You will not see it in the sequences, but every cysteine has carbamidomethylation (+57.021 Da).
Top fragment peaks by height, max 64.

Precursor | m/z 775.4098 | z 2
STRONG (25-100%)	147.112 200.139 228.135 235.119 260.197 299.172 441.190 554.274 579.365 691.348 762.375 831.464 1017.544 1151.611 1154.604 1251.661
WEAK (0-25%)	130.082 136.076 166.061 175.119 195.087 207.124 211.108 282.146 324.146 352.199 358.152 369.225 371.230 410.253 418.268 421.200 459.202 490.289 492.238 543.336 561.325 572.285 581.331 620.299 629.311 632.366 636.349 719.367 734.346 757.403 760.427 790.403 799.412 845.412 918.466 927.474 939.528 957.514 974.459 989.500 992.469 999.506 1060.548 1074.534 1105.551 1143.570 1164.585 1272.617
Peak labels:
- 147.112: y1
- 260.197: y2
- 490.289: y4
- 561.325: y5
- 632.366: y6
- 760.427: y7
- 831.464: y8
- 1017.544: y9
- 1154.604: y10
- 1251.661: y11
- 228.135: b2
- 299.172: b3
- 719.367: b6
- 790.403: b7
- 918.466: b8
- 989.500: b9
- 1060.548: b10
- 371.230: y3-18
- 211.108: b2-17
- 282.146: b3-17
- 1143.570: b11-18
- 572.285: b11-18^2
- 1272.617: b12-18
- 200.139: a2
- 207.124: int PH-28
- 235.119: int PH
- 324.146: int HW
- 421.200: int PHW
- 492.238: int APHW
- 620.299: int PHWAQ
Call: NLAPHWAQAATELK (almost certain)
Modified residues: none; Molecular formula: C70H108N20O20; Bonds covered: 11 of 13; Neutral mass: 1548.805 Da; Order not fixed by the main ion series: N1-L2, T11-E12

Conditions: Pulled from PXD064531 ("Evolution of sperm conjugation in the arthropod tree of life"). Sample details: organism: Cuerna striata; material: spermatostyles (pooled from several males); extract: SDS-PAGE gel slice, in-gel tryptic digest; fraction: gel slice 3. Digestion was done with trypsin. Source instrument: Orbitrap Fusion Lumos.